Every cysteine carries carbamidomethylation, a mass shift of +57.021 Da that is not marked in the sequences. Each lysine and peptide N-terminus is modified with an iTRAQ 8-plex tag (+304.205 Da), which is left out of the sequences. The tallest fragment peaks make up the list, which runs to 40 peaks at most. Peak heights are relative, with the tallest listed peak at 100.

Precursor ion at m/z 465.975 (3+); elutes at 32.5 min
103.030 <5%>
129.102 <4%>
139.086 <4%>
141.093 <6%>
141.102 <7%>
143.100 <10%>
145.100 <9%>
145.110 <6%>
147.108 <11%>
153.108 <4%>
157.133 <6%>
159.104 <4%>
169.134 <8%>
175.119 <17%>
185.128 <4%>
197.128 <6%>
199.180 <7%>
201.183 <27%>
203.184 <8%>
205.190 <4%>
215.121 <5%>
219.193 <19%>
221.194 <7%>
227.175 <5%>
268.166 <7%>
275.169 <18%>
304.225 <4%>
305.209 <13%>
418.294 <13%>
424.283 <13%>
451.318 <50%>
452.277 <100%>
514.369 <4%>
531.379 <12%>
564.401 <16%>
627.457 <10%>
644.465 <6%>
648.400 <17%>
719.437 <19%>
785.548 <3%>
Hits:
1) FPVALIK (0.99)
Monoisotopic mass: 1394.9111 Da
Intensity explained: 54%
Bond coverage: 5 of 6
Protein match: Ribulose bisphosphate carboxylase large chain (cbbL, B0JVL8)
Location: 136-142
Protein's organism: Microcystis aeruginosa
Neutral mass: 1394.903 Da
Order not shown by the fragments: P2-V3
Assigned peaks:
m/z 451.318: y1
m/z 564.401: y2
m/z 452.277: b1
m/z 648.400: b3
m/z 719.437: b4
m/z 424.283: a1
m/z 157.133: int. AL-CO
m/z 169.134: int. PV-CO
m/z 185.128: int. AL
m/z 197.128: int. PV
m/z 199.180: int. LI-CO
m/z 227.175: int. LI
m/z 268.166: int. PVA
m/z 305.209: whole tag

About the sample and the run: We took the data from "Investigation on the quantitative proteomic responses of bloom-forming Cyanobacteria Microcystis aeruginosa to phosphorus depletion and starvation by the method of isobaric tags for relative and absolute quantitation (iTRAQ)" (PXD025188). The sample was sourced from Microcystis aeruginosa. The study asks how phosphorus limitation changes the proteome of the bloom-forming cyanobacterium Microcystis aeruginosa FACHB-905 and its microcystin production. Cultures were grown for 7 days at 5.4, 0.054 or 0 mg/L phosphorus, and biological replicates were combined in one 8-plex iTRAQ experiment. The runs are the 15 SCX fractions of that single labelled mixture. Conditions of this sample: strain: FACHB-905; material: cells; medium: BG-11 with varied phosphorus; time: 7 days; mixed conditions: phosphorus 5.4 mg/L (2 replicates), 0.054 mg/L (3 replicates), 0 mg/L (3 replicates); fraction: SCX fraction 5. The peptides come from proteins digested with trypsin. The instrument in this experiment was Q Exactive HF; ions were fragmented by HCD.